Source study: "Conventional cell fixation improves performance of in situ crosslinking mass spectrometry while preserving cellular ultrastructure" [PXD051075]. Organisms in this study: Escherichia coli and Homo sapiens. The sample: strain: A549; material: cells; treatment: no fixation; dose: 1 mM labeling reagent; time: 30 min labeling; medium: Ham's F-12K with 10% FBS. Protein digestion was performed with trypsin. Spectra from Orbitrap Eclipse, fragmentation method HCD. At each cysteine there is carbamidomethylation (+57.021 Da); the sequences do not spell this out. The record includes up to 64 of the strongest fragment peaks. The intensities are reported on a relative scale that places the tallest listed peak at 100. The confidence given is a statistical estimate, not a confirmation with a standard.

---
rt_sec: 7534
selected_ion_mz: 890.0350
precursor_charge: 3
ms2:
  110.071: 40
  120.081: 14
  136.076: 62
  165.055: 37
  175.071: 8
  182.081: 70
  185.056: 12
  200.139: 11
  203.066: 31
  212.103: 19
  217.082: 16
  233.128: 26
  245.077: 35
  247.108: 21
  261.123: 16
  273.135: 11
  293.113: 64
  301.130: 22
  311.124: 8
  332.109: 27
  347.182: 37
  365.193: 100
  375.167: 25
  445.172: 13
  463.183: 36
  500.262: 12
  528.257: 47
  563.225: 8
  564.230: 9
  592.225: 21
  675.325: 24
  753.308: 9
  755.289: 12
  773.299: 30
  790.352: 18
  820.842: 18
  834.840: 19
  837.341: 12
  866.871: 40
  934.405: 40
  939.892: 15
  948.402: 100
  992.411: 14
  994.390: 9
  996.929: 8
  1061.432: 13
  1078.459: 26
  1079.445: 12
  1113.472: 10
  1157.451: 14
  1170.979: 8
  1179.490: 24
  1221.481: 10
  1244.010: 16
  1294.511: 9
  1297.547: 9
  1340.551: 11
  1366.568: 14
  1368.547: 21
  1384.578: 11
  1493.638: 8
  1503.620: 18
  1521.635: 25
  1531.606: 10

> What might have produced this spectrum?
1. NLHYFN[Deamidated]SDSFASHPNYPYSDEY, probability 0.99

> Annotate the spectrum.
182.081,y1
311.124,y2
773.299,y6
365.193,b3
528.257,b4
675.325,b5
790.352,b6
992.411,b8
1079.445,b9
1297.547,b11
1384.578,b12
1521.635,b13
866.871,b15++
948.402,b16++
996.929,b17++
1078.459,b18++
1179.490,b20++
1244.010,b21++
293.113,y2-H2O
755.289,y6-H2O
347.182,b3-H2O
1061.432,b9-H2O
1366.568,b12-H2O
1503.620,b13-H2O
1113.472,b19-NH3++
1170.979,b20-NH3++
200.139,a2
500.262,a4
1493.638,a13
175.071,int(N[Deamidated]S-CO)
185.056,int(N[Deamidated]S-H2O)
203.066,int(N[Deamidated]S)
212.103,int(PN)
217.082,int(DE-CO)
233.128,int(YP-CO)
245.077,int(DE)
261.123,int(YP)
273.135,int(HY-CO)
301.130,int(HY)
332.109,int(SDE)
375.167,int(PNY)
463.183,int(PYSD)
563.225,int(HYFN[Deamidated])
592.225,int(PYSDE)
110.071,imm. H
120.081,imm. F
136.076,imm. Y

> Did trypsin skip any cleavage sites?
No, none.

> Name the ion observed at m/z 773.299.
m/z 773.299 is identified as y6, representing the last 6 residues (PYSDEY), charge 1+.

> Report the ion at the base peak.
m/z 365.193 is assigned as b3, that is, the first 3 residues (NLH), charge 1+.